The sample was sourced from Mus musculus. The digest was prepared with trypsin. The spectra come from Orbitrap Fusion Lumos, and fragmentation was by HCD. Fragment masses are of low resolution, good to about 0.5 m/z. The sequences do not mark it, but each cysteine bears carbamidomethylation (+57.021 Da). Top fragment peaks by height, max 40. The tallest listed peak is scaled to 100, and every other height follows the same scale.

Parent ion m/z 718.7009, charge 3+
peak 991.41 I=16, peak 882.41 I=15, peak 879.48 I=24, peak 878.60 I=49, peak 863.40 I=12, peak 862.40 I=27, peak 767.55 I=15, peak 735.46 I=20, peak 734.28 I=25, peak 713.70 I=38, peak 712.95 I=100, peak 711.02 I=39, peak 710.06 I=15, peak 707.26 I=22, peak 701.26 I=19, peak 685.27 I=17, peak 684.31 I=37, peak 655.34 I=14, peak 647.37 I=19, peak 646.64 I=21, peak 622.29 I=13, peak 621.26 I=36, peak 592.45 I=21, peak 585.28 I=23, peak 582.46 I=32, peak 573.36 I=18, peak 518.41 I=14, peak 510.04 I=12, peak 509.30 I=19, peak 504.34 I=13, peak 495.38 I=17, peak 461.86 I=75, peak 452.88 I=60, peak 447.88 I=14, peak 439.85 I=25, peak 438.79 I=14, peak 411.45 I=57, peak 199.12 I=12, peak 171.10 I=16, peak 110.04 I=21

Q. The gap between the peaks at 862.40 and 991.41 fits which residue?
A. Gap of 129.01 observed, consistent with residue mass 129.04 for glutamate (E).

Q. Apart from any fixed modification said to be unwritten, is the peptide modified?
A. Nope.

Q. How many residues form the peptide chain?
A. Residue count: 19.

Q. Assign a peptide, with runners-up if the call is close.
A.
1. RVEAEVHTIQEQISSQGSR: confident

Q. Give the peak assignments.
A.
| m/z | ion |
|---|---|
| 110.04 | imm(H) |
| 411.45 | b7^2 |
| 461.86 | b8^2 |
| 509.30 | b9-18^2 |
| 518.41 | b9^2 |
| 573.36 | b10-18^2 |
| 582.46 | b10^2 |
| 585.28 | b5 |
| 621.26 | y6 |
| 622.29 | y6 M+1 |
| 684.31 | b6 |
| 685.27 | b6 M+1 |
| 711.02 | b12^2 |
| 712.95 | precursor-18^3 |
| 734.28 | y7 |
| 767.55 | b13^2 |
| 862.40 | y8 |
| 863.40 | y8 M+1 |
| 991.41 | y9 |

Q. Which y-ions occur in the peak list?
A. y6, y7, y8 and y9.

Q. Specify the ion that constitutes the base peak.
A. The ion observed at m/z 712.95 is precursor-18^3. It represents the whole peptide after loss of water.

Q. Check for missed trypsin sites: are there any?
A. 1 skipped, after R1.

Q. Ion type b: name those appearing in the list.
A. b5, b6, b7, b8, b9, b10, b12 and b13.